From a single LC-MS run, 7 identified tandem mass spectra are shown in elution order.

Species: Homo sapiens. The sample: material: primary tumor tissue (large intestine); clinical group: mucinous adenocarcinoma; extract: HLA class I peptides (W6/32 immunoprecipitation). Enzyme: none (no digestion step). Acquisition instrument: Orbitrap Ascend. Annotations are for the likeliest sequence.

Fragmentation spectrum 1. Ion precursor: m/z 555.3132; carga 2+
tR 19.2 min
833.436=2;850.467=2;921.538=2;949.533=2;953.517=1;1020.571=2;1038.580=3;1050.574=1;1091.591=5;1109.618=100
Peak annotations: 953.517 [y10] | 850.467 [b8] | 949.533 [b9 +V] | 1020.571 [b10 +A] | 833.436 [b8-NH3] | 921.538 [a9] | 1109.618 [precursor]
ID: RPRSPAGQVAA
Assignment confidence: 0.90
Elemental formula: C46H80N18O14
Share of listed intensity explained: 93%
Backbone bonds with an ion: 4 of 10
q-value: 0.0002

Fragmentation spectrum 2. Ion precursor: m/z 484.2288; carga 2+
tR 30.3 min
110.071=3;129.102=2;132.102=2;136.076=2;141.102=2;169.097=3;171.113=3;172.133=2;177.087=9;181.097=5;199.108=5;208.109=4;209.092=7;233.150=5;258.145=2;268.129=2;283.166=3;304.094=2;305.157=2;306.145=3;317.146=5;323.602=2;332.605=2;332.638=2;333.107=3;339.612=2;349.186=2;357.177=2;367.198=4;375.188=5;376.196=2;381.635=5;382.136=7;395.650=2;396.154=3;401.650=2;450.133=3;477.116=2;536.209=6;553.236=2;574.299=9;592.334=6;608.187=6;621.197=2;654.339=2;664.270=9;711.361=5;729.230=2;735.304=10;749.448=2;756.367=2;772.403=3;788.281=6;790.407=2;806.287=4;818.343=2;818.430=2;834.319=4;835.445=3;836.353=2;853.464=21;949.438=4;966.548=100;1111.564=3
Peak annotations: 132.102 [y1 +L] | 233.150 [y2 +T] | 382.136 [b3 +HED] | 536.209 [b5 +PG] | 664.270 [b6 +Q] | 332.638 [b6²⁺] | 735.304 [b7 +A] | 836.353 [b8 +T] | 818.343 [b8-H2O] | 110.071 [immonium H]
ID: HEDPGQATL
Assignment confidence: 0.90
Elemental formula: C40H62N12O16
Share of listed intensity explained: 14%
Backbone bonds with an ion: 5 of 8
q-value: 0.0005

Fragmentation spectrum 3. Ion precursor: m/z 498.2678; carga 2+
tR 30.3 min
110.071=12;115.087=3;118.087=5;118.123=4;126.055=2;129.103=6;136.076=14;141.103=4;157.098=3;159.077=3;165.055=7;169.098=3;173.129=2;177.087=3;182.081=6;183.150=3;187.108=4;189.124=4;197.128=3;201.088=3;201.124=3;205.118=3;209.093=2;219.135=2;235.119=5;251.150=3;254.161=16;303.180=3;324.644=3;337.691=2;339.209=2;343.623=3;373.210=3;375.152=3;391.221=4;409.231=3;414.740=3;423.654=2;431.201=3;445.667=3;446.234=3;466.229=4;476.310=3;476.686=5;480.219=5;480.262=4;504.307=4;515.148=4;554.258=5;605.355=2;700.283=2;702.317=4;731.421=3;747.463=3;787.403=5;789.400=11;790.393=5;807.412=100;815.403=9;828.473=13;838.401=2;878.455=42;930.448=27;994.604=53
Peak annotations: 118.087 [y1 +V] | 189.124 [y2 +A] | 254.161 [b2 +RP] | 391.221 [b3 +H] | 504.307 [b4 +L] | 605.355 [b5 +T] | 303.180 [b5²⁺] | 807.412 [b7 +SD] | 878.455 [b8 +A] | 373.210 [b3-H2O] | 337.691 [b6-H2O²⁺] | 789.400 [b7-H2O] | 790.393 [b7-NH3] | 476.310 [a4] | 235.119 [internal-PH] | 251.150 [internal-HL] | 375.152 [internal-TSDA] | 110.071 [immonium H]
ID: RPHLTSDAV
Assignment confidence: 0.99
Elemental formula: C42H70N14O14
Share of listed intensity explained: 47%
Backbone bonds with an ion: 6 of 8
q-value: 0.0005

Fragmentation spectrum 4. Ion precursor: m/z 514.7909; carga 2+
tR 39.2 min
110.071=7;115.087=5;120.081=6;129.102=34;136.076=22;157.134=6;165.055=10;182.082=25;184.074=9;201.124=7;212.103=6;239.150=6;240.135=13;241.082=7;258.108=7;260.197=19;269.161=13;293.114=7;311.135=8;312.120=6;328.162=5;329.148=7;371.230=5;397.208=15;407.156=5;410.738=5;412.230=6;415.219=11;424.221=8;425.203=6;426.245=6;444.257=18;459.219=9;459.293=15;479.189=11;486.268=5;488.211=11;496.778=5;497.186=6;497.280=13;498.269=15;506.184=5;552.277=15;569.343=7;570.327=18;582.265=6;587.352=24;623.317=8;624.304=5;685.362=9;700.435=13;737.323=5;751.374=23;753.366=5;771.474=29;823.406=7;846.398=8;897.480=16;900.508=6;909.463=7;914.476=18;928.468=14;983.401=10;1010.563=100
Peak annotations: 260.197 [y2 +KI] | 459.293 [y4 +AQ] | 587.352 [y5 +Q] | 700.435 [y6 +I] | 771.474 [y7 +A] | 258.108 [b2 +QE] | 329.148 [b3 +A] | 897.480 [b8] | 371.230 [y3-NH3] | 570.327 [y5-NH3] | 241.082 [b2-NH3] | 311.135 [b3-H2O] | 312.120 [b3-NH3] | 424.221 [b4-H2O] | 425.203 [b4-NH3] | 552.277 [b5-H2O] | 623.317 [b6-H2O] | 624.304 [b6-NH3] | 751.374 [b7-H2O] | 328.162 [internal-QAQ]
ID: QEAIQAQKI
Assignment confidence: 0.99
Elemental formula: C44H77N13O15
Share of listed intensity explained: 32%
Backbone bonds with an ion: 6 of 8
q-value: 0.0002

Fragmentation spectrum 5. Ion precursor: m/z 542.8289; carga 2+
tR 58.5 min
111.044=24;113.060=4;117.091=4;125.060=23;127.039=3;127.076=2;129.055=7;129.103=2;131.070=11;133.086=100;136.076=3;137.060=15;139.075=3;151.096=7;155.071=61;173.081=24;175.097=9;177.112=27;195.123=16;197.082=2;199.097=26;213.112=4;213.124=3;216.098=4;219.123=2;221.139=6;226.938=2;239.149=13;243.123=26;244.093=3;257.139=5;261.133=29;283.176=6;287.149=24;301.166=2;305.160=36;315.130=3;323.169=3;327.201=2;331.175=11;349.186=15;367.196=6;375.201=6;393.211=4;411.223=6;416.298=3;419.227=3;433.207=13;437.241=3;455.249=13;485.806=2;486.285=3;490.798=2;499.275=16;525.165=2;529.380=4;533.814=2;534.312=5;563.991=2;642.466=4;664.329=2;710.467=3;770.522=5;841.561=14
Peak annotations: 416.298 [y3 +RKI] | 529.380 [y4 +L] | 642.466 [y5 +L] | 770.522 [y6 +Q] | 841.561 [y7 +A] | 485.806 [y8²⁺ +E] | 244.093 [b2 +NE] | 315.130 [b3 +A] | 216.098 [a2] | 534.312 [precursor-NH3²⁺]
ID: NEAQLLRKI
Assignment confidence: 0.90
Elemental formula: C47H85N15O14
Share of listed intensity explained: 7%
Backbone bonds with an ion: 6 of 8
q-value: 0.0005

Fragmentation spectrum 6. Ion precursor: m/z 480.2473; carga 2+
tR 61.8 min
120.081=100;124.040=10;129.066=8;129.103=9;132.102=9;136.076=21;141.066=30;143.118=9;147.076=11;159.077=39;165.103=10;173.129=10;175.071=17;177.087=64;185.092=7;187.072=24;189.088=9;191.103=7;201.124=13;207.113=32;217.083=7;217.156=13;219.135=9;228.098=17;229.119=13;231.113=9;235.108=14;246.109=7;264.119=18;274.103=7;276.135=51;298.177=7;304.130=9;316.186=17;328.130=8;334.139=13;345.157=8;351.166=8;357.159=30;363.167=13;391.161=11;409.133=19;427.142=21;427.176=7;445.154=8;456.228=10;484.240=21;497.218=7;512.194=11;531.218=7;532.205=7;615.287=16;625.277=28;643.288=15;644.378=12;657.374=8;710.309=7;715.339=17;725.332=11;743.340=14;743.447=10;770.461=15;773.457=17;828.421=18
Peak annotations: 219.135 [y2 +LS] | 316.186 [y3 +P] | 175.071 [b2 +SS] | 246.109 [b3 +A] | 531.218 [b6 +PGM] | 201.124 [y2-H2O] | 298.177 [y3-H2O] | 228.098 [b3-H2O] | 147.076 [a2]
ID: SSAPGMLPLS
Assignment confidence: 0.85
Elemental formula: C41H70N10O14S
Share of listed intensity explained: 10%
Backbone bonds with an ion: 5 of 9

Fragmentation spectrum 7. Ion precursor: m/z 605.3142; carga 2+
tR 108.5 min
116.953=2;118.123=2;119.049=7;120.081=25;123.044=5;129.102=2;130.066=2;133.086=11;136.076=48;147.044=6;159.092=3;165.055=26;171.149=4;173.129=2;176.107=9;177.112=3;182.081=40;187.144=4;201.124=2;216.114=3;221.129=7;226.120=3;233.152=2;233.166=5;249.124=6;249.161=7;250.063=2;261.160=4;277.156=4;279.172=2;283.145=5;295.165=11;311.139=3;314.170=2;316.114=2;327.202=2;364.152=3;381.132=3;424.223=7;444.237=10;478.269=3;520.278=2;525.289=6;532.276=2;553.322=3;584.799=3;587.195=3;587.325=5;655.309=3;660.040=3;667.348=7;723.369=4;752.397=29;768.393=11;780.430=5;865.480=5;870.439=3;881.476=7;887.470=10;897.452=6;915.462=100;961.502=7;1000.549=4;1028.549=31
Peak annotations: 182.081 [y1 +Y] | 295.165 [y2 +I] | 961.502 [y7] | 249.124 [b2 +FT] | 364.152 [b3 +D] | 752.397 [b6 +KLF] | 915.462 [b7 +Y] | 1028.549 [b8 +I] | 277.156 [y2-H2O] | 587.325 [b5-H2O] | 897.452 [b7-H2O] | 221.129 [a2] | 887.470 [a7] | 1000.549 [a8] | 233.166 [internal-LF-CO] | 261.160 [internal-LF] | 283.145 [internal-FY-CO] | 311.139 [internal-FY] | 424.223 [internal-LFY] | 120.081 [immonium F] | 136.076 [immonium Y]
ID: FTDKLFYIY
Assignment confidence: 0.95
Elemental formula: C62H84N10O15
Share of listed intensity explained: 65%
Backbone bonds with an ion: 5 of 8
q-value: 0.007